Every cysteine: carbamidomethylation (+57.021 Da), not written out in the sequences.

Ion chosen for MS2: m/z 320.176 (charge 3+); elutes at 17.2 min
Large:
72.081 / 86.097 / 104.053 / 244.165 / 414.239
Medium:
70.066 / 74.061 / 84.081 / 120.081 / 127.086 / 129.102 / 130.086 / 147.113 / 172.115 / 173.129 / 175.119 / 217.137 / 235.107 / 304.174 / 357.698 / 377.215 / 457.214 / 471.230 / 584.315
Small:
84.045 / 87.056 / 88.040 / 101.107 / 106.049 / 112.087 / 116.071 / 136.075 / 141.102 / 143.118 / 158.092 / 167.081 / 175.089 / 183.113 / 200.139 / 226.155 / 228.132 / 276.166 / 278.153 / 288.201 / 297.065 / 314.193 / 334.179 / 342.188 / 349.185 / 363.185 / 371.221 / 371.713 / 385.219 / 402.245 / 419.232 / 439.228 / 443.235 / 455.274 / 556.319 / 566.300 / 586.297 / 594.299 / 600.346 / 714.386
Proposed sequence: MLNAREPK
Confidence: 99%
Next best: nothing close
Chemical formula: C40H71N13O12S
Calculated mass: 957.5066 Da
Bonds covered: 5 of 7
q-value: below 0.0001
From protein: Vesicle-fusing ATPase (Nsf, P46460)
Peak identities:
m/z 70.066: immonium P
m/z 74.061: y1^2+
m/z 84.045: immonium E-H2O
m/z 84.081: immonium K-NH3
m/z 86.097: immonium L/I
m/z 87.056: immonium N
m/z 101.107: immonium K
m/z 104.053: immonium M
m/z 112.087: immonium R-NH3
m/z 129.102: y1-H2O
m/z 130.086: y1-NH3
m/z 147.113: y1
m/z 200.139: int(LN-CO)
m/z 217.137: a2
m/z 226.155: y2-H2O
m/z 228.132: int(LN)
m/z 244.165: y2
m/z 342.188: int(NAR)
m/z 349.185: y6-NH3^2+
m/z 357.698: y6^2+
m/z 414.239: y7^2+
m/z 455.274: int(LNAR)
m/z 471.230: int(NARE)
m/z 600.346: y5
m/z 714.386: y6

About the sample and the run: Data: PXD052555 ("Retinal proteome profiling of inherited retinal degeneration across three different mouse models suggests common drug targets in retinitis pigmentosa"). Taxonomy: Mus musculus. Digestion of the proteins employed trypsin. Acquisition: HCD on Q Exactive.